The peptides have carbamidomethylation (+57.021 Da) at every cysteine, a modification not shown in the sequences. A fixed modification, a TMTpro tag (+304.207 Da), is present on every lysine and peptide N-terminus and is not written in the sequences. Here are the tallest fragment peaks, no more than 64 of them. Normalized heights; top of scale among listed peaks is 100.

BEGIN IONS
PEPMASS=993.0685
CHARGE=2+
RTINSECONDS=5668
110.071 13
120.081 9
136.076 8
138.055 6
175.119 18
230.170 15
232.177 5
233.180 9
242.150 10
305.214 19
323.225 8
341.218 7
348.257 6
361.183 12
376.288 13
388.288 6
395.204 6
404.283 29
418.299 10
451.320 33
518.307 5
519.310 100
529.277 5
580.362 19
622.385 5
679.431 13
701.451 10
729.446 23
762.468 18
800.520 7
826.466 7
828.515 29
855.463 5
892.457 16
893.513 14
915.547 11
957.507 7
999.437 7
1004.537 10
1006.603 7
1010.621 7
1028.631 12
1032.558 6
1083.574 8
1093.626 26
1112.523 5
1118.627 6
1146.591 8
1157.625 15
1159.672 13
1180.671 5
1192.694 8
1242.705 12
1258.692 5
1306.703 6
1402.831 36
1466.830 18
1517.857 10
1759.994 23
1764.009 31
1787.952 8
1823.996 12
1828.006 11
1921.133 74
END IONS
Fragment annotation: 451.320 -> y1, 580.362 -> y2, 679.431 -> y3, 826.466 -> y4, 957.507 -> y5, 1157.625 -> y7, 1466.830 -> y10, 404.283 -> b1, 519.310 -> b2, 729.446 -> b4, 828.515 -> b5, 915.547 -> b6, 1028.631 -> b7, 1159.672 -> b8, 1306.703 -> b9, 762.468 -> y4-CH4SO, 893.513 -> y5-CH4SO, 1093.626 -> y7-CH4SO, 1192.694 -> y8-CH4SO, 1402.831 -> y10-CH4SO, 1517.857 -> y11-CH4SO, 1010.621 -> b7-H2O, 1242.705 -> b9-CH4SO, 376.288 -> a1, 701.451 -> a4, 800.520 -> a5, 305.214 -> whole tag
Peptide call: VDPLVSLMM[Oxidation]VEK (99%)
Mods: oxidation on M9 | Elemental formula: C76[13C]14H155N15[15N]4O25S2 | Error: -0.5 ppm | Intensity explained: 56% | Bond coverage: 10 of 11 | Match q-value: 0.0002 | Source protein: 26S proteasome regulatory subunit 8 (Psmc5, P62198) | Location: 131-142 | Protein's organism: Rattus norvegicus | Observed mass: 1984.122 Da
Likely also present: LSEEEILENQDLFLTSEATDYGR, charge 3, m/z 992.83; its peaks: 175.119 -> y1, 395.204 -> y3, 892.457 -> b5, 999.437 -> y9, 1112.523 -> y10, 1118.627 -> b7

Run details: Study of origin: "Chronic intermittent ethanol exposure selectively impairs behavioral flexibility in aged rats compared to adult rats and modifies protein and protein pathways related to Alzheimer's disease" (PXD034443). Sample from Rattus norvegicus. Peptides were generated by digestion with trypsin. Recorded on Q Exactive HF.